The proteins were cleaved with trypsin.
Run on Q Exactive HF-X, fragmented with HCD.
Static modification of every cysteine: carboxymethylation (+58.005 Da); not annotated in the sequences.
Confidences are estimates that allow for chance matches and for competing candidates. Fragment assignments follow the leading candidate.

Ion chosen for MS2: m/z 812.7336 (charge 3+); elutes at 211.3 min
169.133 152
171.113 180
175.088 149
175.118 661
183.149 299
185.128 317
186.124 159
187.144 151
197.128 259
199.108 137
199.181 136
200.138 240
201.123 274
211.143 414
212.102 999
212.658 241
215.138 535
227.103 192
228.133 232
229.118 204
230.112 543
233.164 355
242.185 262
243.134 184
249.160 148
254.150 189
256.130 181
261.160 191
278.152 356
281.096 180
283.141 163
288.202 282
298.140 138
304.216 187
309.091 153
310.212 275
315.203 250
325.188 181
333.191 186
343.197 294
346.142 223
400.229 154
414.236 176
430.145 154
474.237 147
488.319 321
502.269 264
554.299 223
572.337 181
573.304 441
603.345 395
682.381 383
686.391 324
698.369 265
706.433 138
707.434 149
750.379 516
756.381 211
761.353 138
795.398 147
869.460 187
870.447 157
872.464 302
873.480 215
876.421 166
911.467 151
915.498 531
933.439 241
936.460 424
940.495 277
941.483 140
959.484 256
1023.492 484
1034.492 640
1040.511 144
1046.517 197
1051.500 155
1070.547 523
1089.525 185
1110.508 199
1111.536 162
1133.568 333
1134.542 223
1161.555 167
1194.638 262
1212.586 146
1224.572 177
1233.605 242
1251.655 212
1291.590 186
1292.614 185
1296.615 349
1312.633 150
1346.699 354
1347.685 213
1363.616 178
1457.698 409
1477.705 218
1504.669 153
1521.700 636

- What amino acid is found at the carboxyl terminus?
  Residue: arginine (R).

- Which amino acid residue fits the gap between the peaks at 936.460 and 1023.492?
  That is a gap of 87.032, so it matches serine (S) (residue mass 87.032).

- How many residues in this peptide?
  22 amino acid residues.

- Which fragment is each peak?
  175.118 = y(1) +R | 288.202 = y(2) +I | 488.319 = y(4) +TV | 603.345 = y(5) +D | 750.379 = y(6) +M(ox) | 936.460 = y(7) +W | 1023.492 = y(8) +S | 1224.572 = y(10) +NS | 1521.700 = y(13) +PEA | 761.353 = y(13)²⁺ | 230.112 = b(3) +ASA | 343.197 = b(4) +L | 414.236 = b(5) +A | 915.498 = b(9) | 872.464 = y(7)-CH4SO | 1457.698 = y(13)-CH4SO | 1504.669 = y(13)-NH3 | 212.102 = b(3)-H2O | 325.188 = b(4)-H2O | 315.203 = a(4) | 298.140 = internal PEA | 346.142 = internal LAC | 474.237 = internal ACLK | 502.269 = internal CLKV

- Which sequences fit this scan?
  ASALACLKVPEANSSWM(ox)DTVIR - confident

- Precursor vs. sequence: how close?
  Calculation gives m/z 812.7348, hence an error of -1.4 ppm.